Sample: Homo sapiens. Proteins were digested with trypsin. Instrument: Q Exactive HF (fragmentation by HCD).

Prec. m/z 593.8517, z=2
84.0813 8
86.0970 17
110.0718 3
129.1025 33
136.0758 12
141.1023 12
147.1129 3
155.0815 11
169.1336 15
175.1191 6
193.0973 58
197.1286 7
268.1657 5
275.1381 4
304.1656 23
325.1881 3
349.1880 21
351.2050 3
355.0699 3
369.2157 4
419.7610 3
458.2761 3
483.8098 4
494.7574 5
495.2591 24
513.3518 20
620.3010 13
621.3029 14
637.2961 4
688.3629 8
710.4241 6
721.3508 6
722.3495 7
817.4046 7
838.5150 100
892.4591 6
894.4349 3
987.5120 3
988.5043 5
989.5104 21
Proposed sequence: (+57.02)-YKPLDLRPK (medium); YK(+57.02)PLDLRPK (very low)
The peaks do not settle the modification site.
Marked peaks (best match):
* 84.0813 = imm(K-NH3)
* 86.0970 = imm(L/I)
* 129.1025 = y1-H2O
* 136.0758 = imm(Y)
* 147.1129 = y1
* 193.0973 = a1
* 349.1880 = b2
* 419.7610 = y7 2+
* 483.8098 = y8 2+
* 513.3518 = y4
* 838.5150 = y7